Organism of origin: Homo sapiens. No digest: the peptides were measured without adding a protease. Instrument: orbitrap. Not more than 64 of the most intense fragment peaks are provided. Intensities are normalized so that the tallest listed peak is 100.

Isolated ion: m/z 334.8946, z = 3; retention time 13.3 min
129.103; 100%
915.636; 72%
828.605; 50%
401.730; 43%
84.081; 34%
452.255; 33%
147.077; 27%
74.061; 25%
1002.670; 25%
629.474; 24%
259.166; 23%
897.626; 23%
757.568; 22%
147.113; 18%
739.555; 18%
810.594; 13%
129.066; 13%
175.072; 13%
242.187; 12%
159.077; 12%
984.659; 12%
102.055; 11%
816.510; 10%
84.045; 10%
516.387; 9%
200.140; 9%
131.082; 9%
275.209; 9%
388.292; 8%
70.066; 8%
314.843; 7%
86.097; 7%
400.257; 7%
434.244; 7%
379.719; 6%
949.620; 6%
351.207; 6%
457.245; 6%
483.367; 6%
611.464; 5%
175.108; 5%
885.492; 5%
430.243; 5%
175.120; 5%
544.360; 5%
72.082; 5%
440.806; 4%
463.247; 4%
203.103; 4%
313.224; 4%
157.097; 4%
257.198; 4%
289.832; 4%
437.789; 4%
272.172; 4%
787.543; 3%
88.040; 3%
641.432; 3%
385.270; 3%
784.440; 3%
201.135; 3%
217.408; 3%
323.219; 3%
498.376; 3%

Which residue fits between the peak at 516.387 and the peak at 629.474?
The spacing of 113.087 matches leucine or isoleucine (L/I), whose residue mass is 113.084.

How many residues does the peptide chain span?
It contains 9 residues.

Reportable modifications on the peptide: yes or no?
No reportable modification.

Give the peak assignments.
74.06: y1^2, 84.08: imm(K-17), 86.10: imm(L/I), 129.10: y1-18, 131.08: a2, 147.11: y1, 159.08: b2, 242.19: y2-18, 388.29: y3, 400.26: ASKL internal, 483.37: LKKL internal, 498.38: y4-18, 516.39: y4, 629.47: y5, 757.57: y6, 897.63: y8-18, 915.64: y8, 1002.67: p

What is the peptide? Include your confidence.
SASKLKKLK (0.98)

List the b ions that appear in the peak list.
b2.

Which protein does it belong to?
Rho GTPase-activating protein 44 (ARHGAP44, Q17R89), residues 295 to 303.

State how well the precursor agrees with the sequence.
The error is +2.2 ppm, given a calculated m/z of 334.8938.

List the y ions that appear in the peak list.
y1, y3, y4, y5, y6 and y8.